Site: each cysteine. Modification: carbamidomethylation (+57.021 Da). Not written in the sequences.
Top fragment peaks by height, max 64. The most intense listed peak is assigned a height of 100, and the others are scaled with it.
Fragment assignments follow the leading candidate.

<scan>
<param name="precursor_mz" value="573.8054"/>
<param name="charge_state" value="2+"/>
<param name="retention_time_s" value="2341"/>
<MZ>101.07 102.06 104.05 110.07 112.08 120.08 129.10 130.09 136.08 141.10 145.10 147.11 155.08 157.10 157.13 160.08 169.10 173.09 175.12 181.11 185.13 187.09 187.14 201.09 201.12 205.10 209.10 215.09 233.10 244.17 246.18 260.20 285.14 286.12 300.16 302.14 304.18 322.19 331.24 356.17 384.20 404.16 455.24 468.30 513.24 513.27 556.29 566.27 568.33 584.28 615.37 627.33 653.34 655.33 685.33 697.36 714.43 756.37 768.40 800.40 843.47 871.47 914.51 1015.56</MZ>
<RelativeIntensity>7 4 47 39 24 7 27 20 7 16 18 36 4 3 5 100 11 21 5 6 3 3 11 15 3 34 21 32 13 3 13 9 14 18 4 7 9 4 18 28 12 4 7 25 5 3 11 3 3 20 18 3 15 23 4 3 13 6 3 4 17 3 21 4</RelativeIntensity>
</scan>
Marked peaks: y1 147.11, y2 260.20, y3 331.24, y4 468.30, y5 615.37, y6 714.43, y7 843.47, y8 914.51, y9 1015.56, b2 233.10, y1-H2O 129.10, y1-NH3 130.09, b2-H2O 215.09, b3-H2O 286.12, a2 205.10, int(TA-CO) 145.10, int(TA-H2O) 155.08, int(AL-CO) 157.13, int(TA) 173.09, int(HA-CO) 181.11, int(AL) 185.13, int(AE) 201.09, int(HA) 209.10, int(FH) 285.14, int(AEV) 300.16, int(TAE) 302.14, int(HAL) 322.19, int(FHA) 356.17, int(VFH) 384.20, int(VFHA) 455.24, int(EVFH) 513.24, imm E 102.06, imm M 104.05, imm H 110.07, imm F 120.08
Candidate: MTAEVFHALK (confident, 99%)
Formula: C52H83N13O14S
Calculated monoisotopic mass: 1145.5903 Da
Precursor error: +5.2 ppm
Intensity explained: 64%
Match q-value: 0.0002
From protein: Enolase (eno, A0AA87NK67)
Protein positions: 181-190
Observed mass: 1145.596 Da
Residues the ladder does not order: none

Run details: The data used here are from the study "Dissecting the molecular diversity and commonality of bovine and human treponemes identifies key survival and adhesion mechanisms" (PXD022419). Sample details: organism: Treponema sp. T19; material: cell pellet. Digestion protease: trypsin. Data were collected on Q Exactive.